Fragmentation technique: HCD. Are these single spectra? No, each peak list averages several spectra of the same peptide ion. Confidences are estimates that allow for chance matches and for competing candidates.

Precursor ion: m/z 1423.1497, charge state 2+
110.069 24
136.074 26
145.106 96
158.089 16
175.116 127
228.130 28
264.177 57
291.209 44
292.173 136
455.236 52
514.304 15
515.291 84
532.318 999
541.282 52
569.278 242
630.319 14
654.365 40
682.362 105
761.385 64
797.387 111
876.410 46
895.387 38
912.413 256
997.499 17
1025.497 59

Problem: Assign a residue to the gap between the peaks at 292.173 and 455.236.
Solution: Spacing 163.063 -> tyrosine (Y), residue mass 163.063.

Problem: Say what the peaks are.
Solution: 175.116: y1 +R; 532.318: y4 +PFI; 761.385: y6 +ND; 876.410: y7 +D; 292.173: b1 +(+144.10)-F; 455.236: b2 +Y; 569.278: b3 +N; 682.362: b4 +L; 797.387: b5 +D; 912.413: b6 +D; 1025.497: b7 +I; 158.089: y1-NH3; 514.304: y4-H2O; 515.291: y4-NH3; 630.319: y5-NH3; 895.387: b6-NH3; 264.177: a1; 541.282: a3; 654.365: a4; 997.499: a7; 228.130: NL internal; 136.074: immonium Y; 145.106: whole tag

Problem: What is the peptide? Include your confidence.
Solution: (+144.10)-FYNLDDIIQDEETNDDNDPFIR, 99%

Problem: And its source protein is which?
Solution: Niemann-Pick type C1-related protein (NCR1, Q8I266), residues 452 to 473.